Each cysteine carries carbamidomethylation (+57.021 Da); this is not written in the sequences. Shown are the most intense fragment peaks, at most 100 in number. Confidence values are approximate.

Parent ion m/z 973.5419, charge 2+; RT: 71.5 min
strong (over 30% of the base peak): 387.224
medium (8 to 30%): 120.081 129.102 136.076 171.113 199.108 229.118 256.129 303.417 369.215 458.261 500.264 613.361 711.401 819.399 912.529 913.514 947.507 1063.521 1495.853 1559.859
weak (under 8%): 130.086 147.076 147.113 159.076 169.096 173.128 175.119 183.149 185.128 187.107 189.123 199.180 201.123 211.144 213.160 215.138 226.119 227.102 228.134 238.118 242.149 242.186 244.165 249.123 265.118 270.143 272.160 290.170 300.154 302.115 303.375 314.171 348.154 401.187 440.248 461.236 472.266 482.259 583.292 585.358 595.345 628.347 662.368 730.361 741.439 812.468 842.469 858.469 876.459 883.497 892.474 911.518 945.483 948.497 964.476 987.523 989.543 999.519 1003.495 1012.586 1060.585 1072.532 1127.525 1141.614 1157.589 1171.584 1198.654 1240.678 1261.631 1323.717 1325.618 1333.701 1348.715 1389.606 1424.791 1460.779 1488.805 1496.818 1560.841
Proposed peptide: VETGILKP(+15.99)GMVVTFAPTGL
Match confidence: 0.80
Close rivals: VETGILKPGM(+15.99)VVTFAPTGL [0.20]
The site of the modification is ambiguous.
Precursor neutral mass: 1945.069 Da
Fragment matches (best match):
  189.12 y2
  290.17 y3
  387.22 y4
  458.26 y5
  1333.70 y13
  229.12 b2
  500.26 b5
  613.36 b6
  741.44 b7
  911.52 b9
  1141.61 b11
  1240.68 b12
  1488.81 b14
  1559.86 b15
  171.11 y2-H2O
  272.16 y3-H2O
  369.22 y4-H2O
  440.25 y5-H2O
  482.26 b5-H2O
  595.35 b6-H2O
  1323.72 b13-H2O
  662.37 b13-H2O²⁺
  201.12 a2
  585.36 a6
  238.12 int. PTG-H2O
  256.13 int. PTG
  270.14 int. APT
  302.12 int. P(+15.99)GM
  401.19 int. P(+15.99)GMV
  120.08 imm. F

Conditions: Peptides were generated by digestion with trypsin. Peptides were fragmented with HCD.